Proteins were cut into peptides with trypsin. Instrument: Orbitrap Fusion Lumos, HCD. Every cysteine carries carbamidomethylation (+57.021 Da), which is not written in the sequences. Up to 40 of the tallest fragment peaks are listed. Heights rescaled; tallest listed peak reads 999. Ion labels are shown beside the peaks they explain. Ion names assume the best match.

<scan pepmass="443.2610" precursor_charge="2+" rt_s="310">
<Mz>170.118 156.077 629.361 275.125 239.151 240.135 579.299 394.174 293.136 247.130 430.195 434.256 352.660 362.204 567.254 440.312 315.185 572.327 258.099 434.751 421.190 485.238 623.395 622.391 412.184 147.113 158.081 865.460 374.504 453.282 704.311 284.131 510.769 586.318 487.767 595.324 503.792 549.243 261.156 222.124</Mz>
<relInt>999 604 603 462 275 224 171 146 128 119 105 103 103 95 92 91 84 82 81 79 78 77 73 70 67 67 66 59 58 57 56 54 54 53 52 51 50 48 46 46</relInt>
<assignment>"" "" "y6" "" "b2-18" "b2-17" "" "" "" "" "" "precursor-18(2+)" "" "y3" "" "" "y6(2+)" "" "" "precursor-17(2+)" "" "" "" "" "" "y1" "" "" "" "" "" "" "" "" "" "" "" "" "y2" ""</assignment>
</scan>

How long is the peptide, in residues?
A total of 8 residues.

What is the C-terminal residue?
K, lysine.

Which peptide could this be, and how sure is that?
#1 QKPAVTNK, probability 0.95

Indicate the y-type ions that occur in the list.
y1, y2, y3 and y6.

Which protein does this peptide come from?
DNA-directed RNA polymerase III subunit RPC2 (POLR3B, Q9NW08, Homo sapiens), residues 602 to 609 (not unique: other genes encoding it, 1).

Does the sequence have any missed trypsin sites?
Missed cleavages: none.

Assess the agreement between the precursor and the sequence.
The error is -0.6 ppm relative to the theoretical m/z of 443.2613.